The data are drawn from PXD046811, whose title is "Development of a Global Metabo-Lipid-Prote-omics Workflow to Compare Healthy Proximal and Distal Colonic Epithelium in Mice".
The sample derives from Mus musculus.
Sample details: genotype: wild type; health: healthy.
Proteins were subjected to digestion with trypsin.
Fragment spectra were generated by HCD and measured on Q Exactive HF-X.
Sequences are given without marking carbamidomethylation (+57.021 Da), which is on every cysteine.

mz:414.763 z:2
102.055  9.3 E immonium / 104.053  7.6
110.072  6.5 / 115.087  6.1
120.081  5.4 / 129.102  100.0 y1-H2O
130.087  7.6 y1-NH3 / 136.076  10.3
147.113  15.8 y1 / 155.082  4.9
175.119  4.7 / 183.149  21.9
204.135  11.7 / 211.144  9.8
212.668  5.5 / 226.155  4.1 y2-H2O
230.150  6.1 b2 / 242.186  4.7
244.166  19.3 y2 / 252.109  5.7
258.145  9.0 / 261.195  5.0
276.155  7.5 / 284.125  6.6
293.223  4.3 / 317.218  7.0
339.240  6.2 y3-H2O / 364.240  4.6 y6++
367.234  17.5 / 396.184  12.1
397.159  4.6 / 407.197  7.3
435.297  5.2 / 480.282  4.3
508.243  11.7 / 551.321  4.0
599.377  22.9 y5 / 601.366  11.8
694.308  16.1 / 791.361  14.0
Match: TKLELPK
Confidence: 0.99
Mods: none; Intensity explained: 44%; Backbone bonds with an ion: 4 of 6; Taxon: Mus musculus